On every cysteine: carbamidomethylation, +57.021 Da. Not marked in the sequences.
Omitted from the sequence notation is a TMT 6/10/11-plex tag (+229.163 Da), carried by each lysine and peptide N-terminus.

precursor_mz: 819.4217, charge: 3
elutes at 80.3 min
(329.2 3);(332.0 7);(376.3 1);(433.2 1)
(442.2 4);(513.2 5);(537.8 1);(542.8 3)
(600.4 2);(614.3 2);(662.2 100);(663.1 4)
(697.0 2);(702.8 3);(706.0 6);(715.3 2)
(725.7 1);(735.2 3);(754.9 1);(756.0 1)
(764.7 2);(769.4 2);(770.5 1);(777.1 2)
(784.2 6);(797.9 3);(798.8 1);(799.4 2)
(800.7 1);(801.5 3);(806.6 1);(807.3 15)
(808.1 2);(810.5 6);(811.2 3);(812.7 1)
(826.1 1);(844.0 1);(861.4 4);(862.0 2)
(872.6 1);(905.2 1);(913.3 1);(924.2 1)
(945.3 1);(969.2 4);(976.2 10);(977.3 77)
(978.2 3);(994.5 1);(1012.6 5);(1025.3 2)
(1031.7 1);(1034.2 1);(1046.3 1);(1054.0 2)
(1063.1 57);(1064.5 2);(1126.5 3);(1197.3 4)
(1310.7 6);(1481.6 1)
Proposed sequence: LVFPERIDPNPVDSQSTPSE, probability 0.99
Modified residues: only the fixed ones
Chemical formula: C105[13C]4H171N26[15N]O37
Calculated mass: 2455.2434 Da
Mass error: -0.0 ppm
Explained intensity: 24%
Protein match: TIP41-like protein (Tiprl, Q8BH58)
Protein positions: 252-271
Protein's organism: Mus musculus
Stretches of unproven order: L1-V2, F3-I7, P9-N10, P11-D13, S14-Q15, P18-E20
Peak assignments: y3 at 332.0; y7 at 735.2; b2 at 442.2; b7++ at 542.8; b8++ at 600.4; b10++ at 706.0; b13++ at 861.4; b15++ at 969.2; b16++ at 1012.6; b17++ at 1063.1

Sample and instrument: Source organism: Mus musculus. Proteins were subjected to digestion with trypsin. The experiment used CID for fragmentation. Fragment tolerance: 0.5 m/z.